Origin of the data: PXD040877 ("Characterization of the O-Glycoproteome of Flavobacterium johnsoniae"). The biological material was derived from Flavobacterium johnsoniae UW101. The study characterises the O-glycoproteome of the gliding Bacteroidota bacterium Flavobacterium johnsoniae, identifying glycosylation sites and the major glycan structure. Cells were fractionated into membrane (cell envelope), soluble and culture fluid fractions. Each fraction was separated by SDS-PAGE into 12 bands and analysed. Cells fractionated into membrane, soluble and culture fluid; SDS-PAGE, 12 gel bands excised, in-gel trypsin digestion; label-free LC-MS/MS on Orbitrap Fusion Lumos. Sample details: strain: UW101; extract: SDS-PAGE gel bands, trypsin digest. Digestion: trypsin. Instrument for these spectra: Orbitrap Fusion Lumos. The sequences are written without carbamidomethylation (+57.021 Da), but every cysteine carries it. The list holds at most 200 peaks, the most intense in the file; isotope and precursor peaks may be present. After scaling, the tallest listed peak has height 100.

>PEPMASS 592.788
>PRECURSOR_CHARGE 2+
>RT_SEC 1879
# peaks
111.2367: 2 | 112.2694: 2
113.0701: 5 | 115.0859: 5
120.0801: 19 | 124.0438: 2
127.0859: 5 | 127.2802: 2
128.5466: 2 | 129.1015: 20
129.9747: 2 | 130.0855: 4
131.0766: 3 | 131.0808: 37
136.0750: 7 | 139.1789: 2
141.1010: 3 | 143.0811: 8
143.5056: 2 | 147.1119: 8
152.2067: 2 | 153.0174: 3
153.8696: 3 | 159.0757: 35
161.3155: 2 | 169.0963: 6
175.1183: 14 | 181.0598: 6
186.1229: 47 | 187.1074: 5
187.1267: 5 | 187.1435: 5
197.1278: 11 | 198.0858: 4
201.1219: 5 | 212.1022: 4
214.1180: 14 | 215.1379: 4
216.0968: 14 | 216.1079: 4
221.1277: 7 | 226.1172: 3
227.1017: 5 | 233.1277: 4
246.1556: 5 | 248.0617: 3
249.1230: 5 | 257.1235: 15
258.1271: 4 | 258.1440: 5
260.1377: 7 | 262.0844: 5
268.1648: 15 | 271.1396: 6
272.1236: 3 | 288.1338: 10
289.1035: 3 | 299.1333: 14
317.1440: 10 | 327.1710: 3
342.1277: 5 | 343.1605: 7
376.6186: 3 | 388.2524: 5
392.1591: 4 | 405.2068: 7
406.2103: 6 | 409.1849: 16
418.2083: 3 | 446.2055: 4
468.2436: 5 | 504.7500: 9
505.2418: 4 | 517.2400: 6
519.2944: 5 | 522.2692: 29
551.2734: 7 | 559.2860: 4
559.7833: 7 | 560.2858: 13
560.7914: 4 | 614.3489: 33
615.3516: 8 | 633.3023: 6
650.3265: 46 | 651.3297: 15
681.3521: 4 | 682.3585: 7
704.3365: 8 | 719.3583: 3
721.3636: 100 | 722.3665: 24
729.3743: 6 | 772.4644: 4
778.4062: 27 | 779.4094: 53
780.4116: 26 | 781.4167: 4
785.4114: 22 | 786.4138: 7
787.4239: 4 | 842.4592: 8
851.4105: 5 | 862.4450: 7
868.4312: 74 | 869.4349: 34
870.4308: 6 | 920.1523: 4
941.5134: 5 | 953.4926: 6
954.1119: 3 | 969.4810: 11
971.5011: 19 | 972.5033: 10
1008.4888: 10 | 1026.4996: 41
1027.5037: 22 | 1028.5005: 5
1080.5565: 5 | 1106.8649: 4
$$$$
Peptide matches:
1. SAGTFAQLM[Dioxidation]AR, 90%
PTMs: dioxidation on M9
Molecular formula: C49H81N15O17S
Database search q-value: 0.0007
Source protein: Large ribosomal subunit protein uL2 (rplB, A5FMZ7)
Neutral mass: 1183.561 Da
Order taken from the database: S1-A2
Peak labels:
175.1183,y1
246.1556,y2
409.1849,y3
522.2692,y4
650.3265,y5
721.3636,y6
868.4312,y7
969.4810,y8
1026.4996,y9
159.0757,b2
216.0968,b3
317.1440,b4
392.1591,y3-NH3
505.2418,y4-NH3
633.3023,y5-NH3
704.3365,y6-NH3
851.4105,y7-NH3
1008.4888,y9-H2O
504.7500,y9-H2O(2+)
198.0858,b3-H2O
299.1333,b4-H2O
446.2055,b5-H2O
517.2400,b6-H2O
131.0808,a2
221.1277,internal-TF-CO
249.1230,internal-TF
120.0801,imm. F
651.3297,y5 M+1
722.3665,y6 M+1
869.4349,y7 M+1
870.4308,y7 M+2
1027.5037,y9 M+1
1028.5005,y9 M+2